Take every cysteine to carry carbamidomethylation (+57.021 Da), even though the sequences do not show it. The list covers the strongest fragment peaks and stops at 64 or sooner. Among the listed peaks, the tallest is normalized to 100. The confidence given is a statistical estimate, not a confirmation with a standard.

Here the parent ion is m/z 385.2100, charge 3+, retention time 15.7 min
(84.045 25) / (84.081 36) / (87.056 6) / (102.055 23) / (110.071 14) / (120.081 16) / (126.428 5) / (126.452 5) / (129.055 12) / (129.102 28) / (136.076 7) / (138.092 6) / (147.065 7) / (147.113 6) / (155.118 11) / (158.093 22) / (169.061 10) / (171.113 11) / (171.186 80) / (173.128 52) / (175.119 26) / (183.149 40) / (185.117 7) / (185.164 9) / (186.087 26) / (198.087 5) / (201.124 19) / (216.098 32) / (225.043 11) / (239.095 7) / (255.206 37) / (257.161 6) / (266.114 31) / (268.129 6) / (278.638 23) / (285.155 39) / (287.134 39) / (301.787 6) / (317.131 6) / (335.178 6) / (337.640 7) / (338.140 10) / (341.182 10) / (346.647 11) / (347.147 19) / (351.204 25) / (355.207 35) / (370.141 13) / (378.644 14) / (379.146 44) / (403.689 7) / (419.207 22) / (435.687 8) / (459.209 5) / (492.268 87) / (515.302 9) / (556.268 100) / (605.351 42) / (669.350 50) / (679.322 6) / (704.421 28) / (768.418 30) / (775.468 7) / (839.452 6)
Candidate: VTNAVLPHM(ox)R - almost certain
Modifications: oxidation on M9
Calculated mass: 1152.6074 Da
From protein: NAD(P)-binding protein (SMACR_08709, A0A8S8ZPM6)
Location: 127-136
Measured neutral mass: 1152.608 Da
Order not fixed by the main ion series: V1-T2, H8-M9
Fragment assignments:
ion	m/z
N immonium	87.056
H immonium	110.071
y1-NH3	158.093
a2	173.128
y1	175.119
b2	201.124
y4++	278.638
int(NAV)	285.155
int(TNA)	287.134
y5++	335.178
y3	459.209
y4-CH4SO	492.268
y4	556.268
y5-CH4SO	605.351
y5	669.350
y6-CH4SO	704.421
y6	768.418
y7	839.452

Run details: Taxonomy: Sordaria macrospora. Sample conditions: strain: R19027 (wild type); genotype: wild type; genome: PRJNA391581; material: mycelium; time: 7 days; medium: BMM liquid medium; method: trypsin digestion, pH 8. Protein digestion was performed with trypsin.